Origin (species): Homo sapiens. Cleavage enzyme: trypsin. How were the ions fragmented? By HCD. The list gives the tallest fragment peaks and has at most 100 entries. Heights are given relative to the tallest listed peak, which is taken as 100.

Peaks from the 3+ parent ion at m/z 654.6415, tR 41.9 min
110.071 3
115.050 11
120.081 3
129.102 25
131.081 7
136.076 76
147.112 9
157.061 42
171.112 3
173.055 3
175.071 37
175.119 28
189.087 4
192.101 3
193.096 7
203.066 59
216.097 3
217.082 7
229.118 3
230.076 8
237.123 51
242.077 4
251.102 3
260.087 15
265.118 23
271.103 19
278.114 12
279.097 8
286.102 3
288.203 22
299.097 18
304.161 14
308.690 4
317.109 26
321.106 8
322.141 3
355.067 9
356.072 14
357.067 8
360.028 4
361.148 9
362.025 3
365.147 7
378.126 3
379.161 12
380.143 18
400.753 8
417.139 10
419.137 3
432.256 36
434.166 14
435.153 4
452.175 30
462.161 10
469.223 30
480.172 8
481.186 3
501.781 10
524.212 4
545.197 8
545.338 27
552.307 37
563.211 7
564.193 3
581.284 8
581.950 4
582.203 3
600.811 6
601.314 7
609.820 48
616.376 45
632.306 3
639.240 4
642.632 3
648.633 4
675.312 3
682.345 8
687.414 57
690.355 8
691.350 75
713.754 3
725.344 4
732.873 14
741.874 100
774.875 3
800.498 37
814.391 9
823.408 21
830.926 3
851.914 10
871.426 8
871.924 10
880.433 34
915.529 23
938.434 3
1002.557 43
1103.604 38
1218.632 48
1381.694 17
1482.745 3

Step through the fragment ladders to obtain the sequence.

Precursor m/z 654.6415 at 3+ works out to 1960.903 Da neutral mass.

y series, C-terminal end first, starting from the mass of water plus a proton (19.018):
y1 175.119: +156.101 = R
y2 304.161: +129.042 = perhaps E
y3 432.256: +128.095 = K
y4 545.338: +113.082 = L/I
y5 616.376: +71.038 = A
y6 687.414: +71.038 = A
y7 800.498: +113.084 = L/I
y8 915.529: +115.031 = D
y9 1002.557: +87.028 = S
y10 1103.604: +101.047 = T
y11 1218.632: +115.028 = D
y12 1381.694: +163.062 = Y
y13 1482.745: +101.051 = T
From the last y ion up to MH+: 479.16 = a gap, left open

b series, read from the N-terminus, starting from a proton (1.007):
b2 203.066: +202.059 = a gap, perhaps A + M, or D + S
b3 260.087: +57.021 = G
b4 317.109: +57.022 = G
b5 480.172: +163.063 = Y

From these steps alone: [202.059]GGYTYDTSDLAALK[129.042]R. I and L are not distinguished.

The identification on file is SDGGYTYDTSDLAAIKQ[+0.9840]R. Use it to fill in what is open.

- SD: calculated 202.059, observed 202.059
- Q[+0.9840]: calculated 129.043, observed 129.042
The whole peptide comes to 1960.901 Da, against 1960.903 measured.

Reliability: very strong
Ions assigned: {"115.050": "int(GG)", "136.076": "Imm-Y", "173.055": "int(DG)", "175.071": "a2", "175.119": "y1", "189.087": "int(TS)", "203.066": "b2", "217.082": "int(DT)", "229.118": "int(DL)", "230.076": "int(DGG)", "237.123": "int(YT-CO)", "242.077": "b3-H2O", "251.102": "int(YD-CO)", "260.087": "b3", "265.118": "int(YT)", "278.114": "int(GGY)", "279.097": "int(YD)", "299.097": "b4-H2O", "304.161": "y2", "308.690": "y5++", "317.109": "b4", "322.141": "int(GYT)", "379.161": "int(GGYT)", "380.143": "int(TYD)", "400.753": "y7++", "419.137": "int(DTSD)", "432.256": "y3", "452.175": "a5", "462.161": "b5-H2O", "480.172": "b5", "501.781": "y9++", "545.338": "y4", "552.307": "y10++", "563.211": "b6-H2O", "600.811": "y11-H2O++", "601.314": "y11-H2O++ isotope", "609.820": "y11++", "616.376": "y5", "648.633": "precursor-H2O+++", "682.345": "y12-H2O++", "687.414": "y6", "691.350": "y12++", "732.873": "y13-H2O++", "741.874": "y13++", "800.498": "y7", "823.408": "y14++", "851.914": "y15++", "871.426": "y16-H2O++", "871.924": "y16-H2O++ isotope", "880.433": "y16++", "915.529": "y8", "1002.557": "y9", "1103.604": "y10", "1218.632": "y11", "1381.694": "y12", "1482.745": "y13"}